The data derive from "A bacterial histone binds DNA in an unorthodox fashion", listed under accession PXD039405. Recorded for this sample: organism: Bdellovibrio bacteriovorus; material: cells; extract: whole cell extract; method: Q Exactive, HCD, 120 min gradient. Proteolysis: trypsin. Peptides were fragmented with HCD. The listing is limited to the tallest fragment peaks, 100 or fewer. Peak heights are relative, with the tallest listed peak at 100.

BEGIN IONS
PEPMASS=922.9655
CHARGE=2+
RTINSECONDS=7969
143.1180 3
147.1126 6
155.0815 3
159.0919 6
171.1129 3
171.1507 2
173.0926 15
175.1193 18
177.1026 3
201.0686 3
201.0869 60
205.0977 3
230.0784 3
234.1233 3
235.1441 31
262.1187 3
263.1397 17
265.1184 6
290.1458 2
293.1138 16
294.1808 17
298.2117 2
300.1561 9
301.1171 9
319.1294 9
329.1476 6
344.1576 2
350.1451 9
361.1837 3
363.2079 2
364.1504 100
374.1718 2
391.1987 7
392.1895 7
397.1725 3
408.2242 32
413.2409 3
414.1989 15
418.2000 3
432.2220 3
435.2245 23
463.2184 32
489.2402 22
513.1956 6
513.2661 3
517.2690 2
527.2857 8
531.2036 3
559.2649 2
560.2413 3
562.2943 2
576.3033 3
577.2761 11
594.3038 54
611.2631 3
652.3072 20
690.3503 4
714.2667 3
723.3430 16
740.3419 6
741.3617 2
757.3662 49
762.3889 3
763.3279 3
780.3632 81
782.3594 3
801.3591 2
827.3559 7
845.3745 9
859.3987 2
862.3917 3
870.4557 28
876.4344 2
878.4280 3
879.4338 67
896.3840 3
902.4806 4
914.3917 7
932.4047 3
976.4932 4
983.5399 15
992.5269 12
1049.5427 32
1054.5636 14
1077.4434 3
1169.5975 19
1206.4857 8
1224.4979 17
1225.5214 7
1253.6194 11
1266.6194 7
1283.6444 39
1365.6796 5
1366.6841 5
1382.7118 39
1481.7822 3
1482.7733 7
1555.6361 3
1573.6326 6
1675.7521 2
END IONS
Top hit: AEYVVNDALLYWNFK
Certainty: 99%
Mods: none
Molecular formula: C89H125N19O24
Mass error: +1.1 ppm
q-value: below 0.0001
Ions assigned: y1 = 147.1126; imm. W = 159.0919; a2 = 173.0926; b2 = 201.0869; int. ND = 230.0784; int. NF-CO = 234.1233; int. YV-CO = 235.1441; int. NF = 262.1187; int. YV = 263.1397; int. EY-CO = 265.1184; int. EY = 293.1138; y2 = 294.1808; int. ALL = 298.2117; int. DAL = 300.1561; int. NDA = 301.1171; int. VND = 329.1476; b3 = 364.1504; y3-NH3 = 391.1987; y3 = 408.2242; int. DALL = 413.2409; int. NDAL = 414.1989; a4 = 435.2245; b4 = 463.2184; y9-H2O++ = 576.3033; y4-NH3 = 577.2761; y4 = 594.3038; int. YWNF = 611.2631; y5-NH3 = 740.3419; y5 = 757.3662; b8-NH3 = 845.3745; b8 = 862.3917; y6 = 870.4557; y7 = 983.5399; y8 = 1054.5636; y9 = 1169.5975; y10-NH3 = 1266.6194; y10 = 1283.6444; y11-NH3 = 1365.6796; y11-NH3 13C = 1366.6841; y11 = 1382.7118; y12 = 1481.7822